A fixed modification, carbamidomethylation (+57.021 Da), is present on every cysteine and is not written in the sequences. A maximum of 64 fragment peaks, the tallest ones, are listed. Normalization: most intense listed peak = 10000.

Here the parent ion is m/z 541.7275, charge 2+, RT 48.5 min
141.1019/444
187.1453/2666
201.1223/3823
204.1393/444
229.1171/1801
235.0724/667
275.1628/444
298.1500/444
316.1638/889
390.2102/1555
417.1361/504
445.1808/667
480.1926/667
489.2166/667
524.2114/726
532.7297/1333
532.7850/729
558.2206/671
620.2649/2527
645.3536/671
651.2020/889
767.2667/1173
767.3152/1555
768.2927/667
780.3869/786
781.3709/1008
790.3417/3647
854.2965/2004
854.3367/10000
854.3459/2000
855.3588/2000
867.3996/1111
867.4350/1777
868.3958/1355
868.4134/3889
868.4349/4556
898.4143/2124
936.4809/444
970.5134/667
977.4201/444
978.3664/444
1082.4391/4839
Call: DLSM[Oxidation]DDWGK (confidence 98%)
Calculated monoisotopic mass: 1081.4386 Da; Precursor mass error: +1.7 ppm; Share of listed intensity explained: 41%; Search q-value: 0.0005; Organism: Fasciola hepatica
Fragment ions: {"a2": 201.1223, "b2": 229.1171, "y3": 390.2102, "int. DDW": 417.1361, "b4-H2O": 445.1808, "p-H2O^2": 532.7297, "y5": 620.2649, "y6": 767.3152, "y7": 854.3367, "p": 1082.4391}

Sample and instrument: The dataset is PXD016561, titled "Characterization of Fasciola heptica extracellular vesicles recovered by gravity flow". The analysed material came from Fasciola hepatica. Protein digestion was performed with trypsin.